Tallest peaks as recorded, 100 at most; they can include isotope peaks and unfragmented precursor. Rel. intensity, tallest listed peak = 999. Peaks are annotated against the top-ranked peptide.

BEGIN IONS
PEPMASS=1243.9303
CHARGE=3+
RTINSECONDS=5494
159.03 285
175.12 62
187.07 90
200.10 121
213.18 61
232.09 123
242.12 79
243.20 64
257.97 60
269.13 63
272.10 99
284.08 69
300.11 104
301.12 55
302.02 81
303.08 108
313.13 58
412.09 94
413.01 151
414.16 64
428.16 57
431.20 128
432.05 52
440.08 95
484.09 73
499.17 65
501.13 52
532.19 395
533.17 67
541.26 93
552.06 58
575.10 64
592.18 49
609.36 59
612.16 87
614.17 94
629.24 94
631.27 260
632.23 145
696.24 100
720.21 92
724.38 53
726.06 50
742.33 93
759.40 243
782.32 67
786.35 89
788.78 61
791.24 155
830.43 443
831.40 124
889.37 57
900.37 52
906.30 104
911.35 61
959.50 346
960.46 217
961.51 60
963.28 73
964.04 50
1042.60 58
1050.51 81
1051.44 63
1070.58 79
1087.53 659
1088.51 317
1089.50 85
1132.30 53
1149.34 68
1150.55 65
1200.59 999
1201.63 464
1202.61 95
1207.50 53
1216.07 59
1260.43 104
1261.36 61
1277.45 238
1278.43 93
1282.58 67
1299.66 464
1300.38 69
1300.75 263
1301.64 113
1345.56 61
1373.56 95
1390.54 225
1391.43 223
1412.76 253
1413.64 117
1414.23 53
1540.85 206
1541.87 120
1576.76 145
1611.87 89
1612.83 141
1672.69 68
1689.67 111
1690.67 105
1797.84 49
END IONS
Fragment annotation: 175.12 is y1; 232.09 is y2; 303.08 is y3; 431.20 is y4; 532.19 is y5; 631.27 is y6; 759.40 is y7; 830.43 is y8; 959.50 is y9; 1087.53 is y10; 1200.59 is y11; 1299.66 is y12; 1412.76 is y13; 1540.85 is y14; 1611.87 is y15; 1797.84 is y17; 791.24 is b7; 906.30 is b8; 963.28 is b9; 1149.34 is b10; 1277.45 is b11; 1390.54 is b12; 1576.76 is b13; 1689.67 is b14; 1216.07 is b21++; 742.33 is y7-NH3; 1070.58 is y10-NH3; 889.37 is b8-NH3; 1132.30 is b10-NH3; 1260.43 is b11-NH3; 1373.56 is b12-NH3; 1672.69 is b14-NH3; 159.03 is immonium W; 432.05 is y4 13C; 533.17 is y5 13C; 831.40 is y8 13C; 960.46 is y9 13C; 1088.51 is y10 13C; 1201.63 is y11 13C; 1261.36 is b11-NH3 13C; 1278.43 is b11 13C; 1391.43 is b12 13C; 1413.64 is y13 13C; 1541.87 is y14 13C; 1690.67 is b14 13C
Match: APGNYC(cam)QDGWQLWIQDGEAQLVIQEAQVTQAGR
Est. probability: 0.99
Other contenders: none in contention
Theoretical neutral mass: 3728.7642 Da; Precursor mass error: +1.3 ppm; Explained intensity: 67%

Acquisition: The enzyme used for digestion was trypsin. Method used for fragmentation: HCD. The fragment scans are low resolution (about ±0.5 m/z).